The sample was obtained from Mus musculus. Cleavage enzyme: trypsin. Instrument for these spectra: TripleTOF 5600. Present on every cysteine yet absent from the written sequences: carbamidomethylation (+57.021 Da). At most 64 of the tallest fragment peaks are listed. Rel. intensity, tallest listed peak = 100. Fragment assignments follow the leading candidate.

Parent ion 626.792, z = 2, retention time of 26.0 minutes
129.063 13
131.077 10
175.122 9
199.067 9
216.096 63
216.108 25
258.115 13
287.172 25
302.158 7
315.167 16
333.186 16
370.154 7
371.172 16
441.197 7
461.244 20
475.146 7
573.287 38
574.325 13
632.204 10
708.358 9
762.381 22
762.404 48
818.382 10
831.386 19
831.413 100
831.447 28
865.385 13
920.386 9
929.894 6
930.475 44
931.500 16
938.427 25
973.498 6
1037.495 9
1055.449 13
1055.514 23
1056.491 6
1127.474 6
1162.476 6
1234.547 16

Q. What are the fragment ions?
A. 175.122 y1 +R; 333.186 y3 +GT; 461.244 y4 +Q; 574.325 y5 +I; 938.427 y8 +CGM[+15.9949]; 1037.495 y9 +V; 216.096 b2 +TN; 315.167 b3 +V; 920.386 b8; 199.067 b2-NH3; 287.172 a3

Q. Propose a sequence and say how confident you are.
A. TNVCGM[+15.9949]IQGTR (confidence 0.99)

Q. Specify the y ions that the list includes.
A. y1, y3, y4, y5, y8 and y9.

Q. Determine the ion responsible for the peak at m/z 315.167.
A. Ion b3 is the peak at m/z 315.167: the first 3 residues (TNV), charge 1+.

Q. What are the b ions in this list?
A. b2, b3 and b8.

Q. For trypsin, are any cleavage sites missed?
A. None were missed.